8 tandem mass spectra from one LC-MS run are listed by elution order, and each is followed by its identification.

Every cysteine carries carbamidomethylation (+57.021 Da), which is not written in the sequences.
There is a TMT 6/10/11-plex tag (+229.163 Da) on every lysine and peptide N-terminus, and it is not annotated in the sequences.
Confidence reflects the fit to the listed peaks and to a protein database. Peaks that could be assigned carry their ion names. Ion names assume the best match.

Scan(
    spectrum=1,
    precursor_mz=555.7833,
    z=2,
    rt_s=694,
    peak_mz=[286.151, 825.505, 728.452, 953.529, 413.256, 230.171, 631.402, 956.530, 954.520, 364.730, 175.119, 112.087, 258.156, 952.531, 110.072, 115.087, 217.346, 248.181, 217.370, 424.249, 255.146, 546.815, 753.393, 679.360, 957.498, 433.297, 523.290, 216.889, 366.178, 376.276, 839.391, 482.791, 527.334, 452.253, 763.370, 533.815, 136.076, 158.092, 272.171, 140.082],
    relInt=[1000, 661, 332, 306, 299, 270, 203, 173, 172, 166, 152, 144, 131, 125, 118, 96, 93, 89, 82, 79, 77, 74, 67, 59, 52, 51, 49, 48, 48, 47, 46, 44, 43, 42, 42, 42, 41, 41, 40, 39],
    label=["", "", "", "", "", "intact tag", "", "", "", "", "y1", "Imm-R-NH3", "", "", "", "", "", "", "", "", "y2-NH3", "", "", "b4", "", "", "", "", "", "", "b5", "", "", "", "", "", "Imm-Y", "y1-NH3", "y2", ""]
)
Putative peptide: QTGYCPR (90%)
Mods: only the fixed ones
Backbone bonds with an ion: 3 of 6

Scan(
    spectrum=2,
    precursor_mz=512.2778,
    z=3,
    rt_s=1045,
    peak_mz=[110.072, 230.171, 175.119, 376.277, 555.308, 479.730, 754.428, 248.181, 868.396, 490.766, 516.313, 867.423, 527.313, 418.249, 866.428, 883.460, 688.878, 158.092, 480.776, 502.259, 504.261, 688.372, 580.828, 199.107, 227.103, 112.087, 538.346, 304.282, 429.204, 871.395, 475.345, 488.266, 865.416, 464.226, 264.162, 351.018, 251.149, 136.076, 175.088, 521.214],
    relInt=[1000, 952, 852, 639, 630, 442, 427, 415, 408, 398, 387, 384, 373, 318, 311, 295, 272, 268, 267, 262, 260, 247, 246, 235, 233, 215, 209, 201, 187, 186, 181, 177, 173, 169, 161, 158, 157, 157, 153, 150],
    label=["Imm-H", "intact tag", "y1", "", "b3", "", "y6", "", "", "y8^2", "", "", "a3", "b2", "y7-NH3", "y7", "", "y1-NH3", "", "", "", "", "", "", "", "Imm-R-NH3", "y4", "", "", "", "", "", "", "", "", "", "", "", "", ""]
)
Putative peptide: TSHPETDILHR (99%)
Mods: only the fixed ones
Backbone bonds with an ion: 6 of 10

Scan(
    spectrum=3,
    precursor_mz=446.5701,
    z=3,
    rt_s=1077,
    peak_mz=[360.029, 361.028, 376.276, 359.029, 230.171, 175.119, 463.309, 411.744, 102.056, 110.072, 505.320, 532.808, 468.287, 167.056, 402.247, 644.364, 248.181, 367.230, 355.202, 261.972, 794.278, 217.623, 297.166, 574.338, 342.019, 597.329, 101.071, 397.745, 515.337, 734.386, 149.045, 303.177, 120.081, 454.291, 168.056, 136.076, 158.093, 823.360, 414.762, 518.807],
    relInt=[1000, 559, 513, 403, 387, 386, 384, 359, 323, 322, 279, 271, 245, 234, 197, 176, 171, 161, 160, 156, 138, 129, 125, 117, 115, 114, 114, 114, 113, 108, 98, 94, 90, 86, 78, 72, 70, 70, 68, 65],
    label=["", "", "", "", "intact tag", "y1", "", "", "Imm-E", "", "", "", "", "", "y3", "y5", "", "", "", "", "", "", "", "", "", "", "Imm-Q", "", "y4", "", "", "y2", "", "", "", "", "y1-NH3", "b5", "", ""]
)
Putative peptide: M(+15.99)STEEIVQR (90%)
Mods: oxidation on M1
Backbone bonds with an ion: 5 of 8

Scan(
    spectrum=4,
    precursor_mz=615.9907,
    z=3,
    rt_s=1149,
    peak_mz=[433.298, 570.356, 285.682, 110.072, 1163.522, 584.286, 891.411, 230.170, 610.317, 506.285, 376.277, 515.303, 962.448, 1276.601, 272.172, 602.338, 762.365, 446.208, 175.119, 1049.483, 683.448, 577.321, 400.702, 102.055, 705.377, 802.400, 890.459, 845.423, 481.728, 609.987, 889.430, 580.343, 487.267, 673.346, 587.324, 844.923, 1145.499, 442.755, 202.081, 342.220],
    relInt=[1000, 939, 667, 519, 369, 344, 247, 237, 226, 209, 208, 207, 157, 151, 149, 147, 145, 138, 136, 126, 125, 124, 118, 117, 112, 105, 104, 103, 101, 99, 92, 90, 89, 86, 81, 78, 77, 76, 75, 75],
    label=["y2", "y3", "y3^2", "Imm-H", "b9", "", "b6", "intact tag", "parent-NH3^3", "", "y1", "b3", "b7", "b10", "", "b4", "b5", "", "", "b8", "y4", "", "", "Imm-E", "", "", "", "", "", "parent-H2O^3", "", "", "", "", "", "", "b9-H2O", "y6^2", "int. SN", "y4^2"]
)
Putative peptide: EGVSCEASNIHGK (99%)
Mods: only the fixed ones
Backbone bonds with an ion: 10 of 12

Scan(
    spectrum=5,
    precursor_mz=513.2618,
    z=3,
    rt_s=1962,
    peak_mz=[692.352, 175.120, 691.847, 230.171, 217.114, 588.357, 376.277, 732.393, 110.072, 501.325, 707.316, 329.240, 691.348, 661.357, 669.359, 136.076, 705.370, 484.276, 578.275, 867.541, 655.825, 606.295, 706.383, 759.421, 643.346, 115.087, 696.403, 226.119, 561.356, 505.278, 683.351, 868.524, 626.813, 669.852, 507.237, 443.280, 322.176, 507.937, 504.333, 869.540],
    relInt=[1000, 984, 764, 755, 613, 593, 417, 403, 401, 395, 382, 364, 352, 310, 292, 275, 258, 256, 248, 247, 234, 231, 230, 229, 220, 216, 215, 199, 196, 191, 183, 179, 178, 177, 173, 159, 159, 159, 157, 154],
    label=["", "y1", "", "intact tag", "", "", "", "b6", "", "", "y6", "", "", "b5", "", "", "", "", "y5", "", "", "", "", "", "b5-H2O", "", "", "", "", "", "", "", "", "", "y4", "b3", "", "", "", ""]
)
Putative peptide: AAAMSAVEAATCR (99%)
Mods: only the fixed ones
Backbone bonds with an ion: 7 of 12

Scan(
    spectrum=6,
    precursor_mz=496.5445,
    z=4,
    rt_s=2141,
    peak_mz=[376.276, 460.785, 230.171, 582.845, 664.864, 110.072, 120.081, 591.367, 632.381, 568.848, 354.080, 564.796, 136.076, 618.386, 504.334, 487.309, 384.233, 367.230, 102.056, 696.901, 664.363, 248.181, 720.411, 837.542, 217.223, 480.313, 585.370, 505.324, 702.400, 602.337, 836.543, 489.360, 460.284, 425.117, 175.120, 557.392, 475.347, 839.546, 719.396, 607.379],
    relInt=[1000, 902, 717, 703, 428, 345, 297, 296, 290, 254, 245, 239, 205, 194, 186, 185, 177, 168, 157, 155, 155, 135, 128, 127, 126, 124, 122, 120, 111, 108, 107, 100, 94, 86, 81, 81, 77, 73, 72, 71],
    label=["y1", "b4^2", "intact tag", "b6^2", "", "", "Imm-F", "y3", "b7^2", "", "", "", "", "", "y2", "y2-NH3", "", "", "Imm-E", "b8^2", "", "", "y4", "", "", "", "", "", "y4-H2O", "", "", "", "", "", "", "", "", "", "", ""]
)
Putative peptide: GFEKPFVESQK (99%)
Mods: only the fixed ones
Backbone bonds with an ion: 6 of 10

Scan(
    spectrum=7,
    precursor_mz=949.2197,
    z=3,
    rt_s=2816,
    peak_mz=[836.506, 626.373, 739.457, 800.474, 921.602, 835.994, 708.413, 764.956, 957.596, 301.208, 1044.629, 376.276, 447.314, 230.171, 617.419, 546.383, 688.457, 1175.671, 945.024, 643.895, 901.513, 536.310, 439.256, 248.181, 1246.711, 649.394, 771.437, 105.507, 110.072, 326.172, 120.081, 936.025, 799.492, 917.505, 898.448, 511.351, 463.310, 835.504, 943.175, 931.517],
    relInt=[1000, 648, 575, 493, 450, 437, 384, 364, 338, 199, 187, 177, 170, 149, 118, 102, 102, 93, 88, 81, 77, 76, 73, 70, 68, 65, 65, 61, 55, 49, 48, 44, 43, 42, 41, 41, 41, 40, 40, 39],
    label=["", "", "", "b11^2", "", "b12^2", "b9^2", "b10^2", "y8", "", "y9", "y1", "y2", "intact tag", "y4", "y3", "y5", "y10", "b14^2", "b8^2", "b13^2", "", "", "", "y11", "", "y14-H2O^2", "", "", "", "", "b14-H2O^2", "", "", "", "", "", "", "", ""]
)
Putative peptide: KGAILSEEELAAMSPTAAAVAK (99%)
Mods: only the fixed ones
Backbone bonds with an ion: 12 of 21

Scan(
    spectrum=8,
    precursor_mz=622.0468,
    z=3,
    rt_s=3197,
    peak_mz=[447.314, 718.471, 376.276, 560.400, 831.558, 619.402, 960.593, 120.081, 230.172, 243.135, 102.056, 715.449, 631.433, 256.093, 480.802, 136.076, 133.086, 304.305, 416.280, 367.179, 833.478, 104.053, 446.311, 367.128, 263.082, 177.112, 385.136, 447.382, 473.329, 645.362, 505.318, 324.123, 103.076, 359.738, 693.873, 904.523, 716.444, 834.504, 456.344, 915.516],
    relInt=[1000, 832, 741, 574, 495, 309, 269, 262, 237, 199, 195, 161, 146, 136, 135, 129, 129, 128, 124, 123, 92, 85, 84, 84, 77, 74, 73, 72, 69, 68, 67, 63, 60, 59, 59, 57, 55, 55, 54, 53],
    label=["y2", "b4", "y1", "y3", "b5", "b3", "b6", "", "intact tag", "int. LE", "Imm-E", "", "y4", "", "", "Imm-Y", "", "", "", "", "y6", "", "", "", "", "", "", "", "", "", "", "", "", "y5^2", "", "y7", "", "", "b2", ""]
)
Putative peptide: LLYVLEADSAIAK (99%)
Mods: only the fixed ones
Backbone bonds with an ion: 11 of 12

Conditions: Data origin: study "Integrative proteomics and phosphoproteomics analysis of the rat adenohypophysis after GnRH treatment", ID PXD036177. Material from Rattus norvegicus was analysed. Sample details: material: adenohypophysis; multiplexed conditions: negative control and GnRH (gonadorelin) treated. Protein cleavage by trypsin. Which instrument and fragmentation? Q Exactive HF and HCD.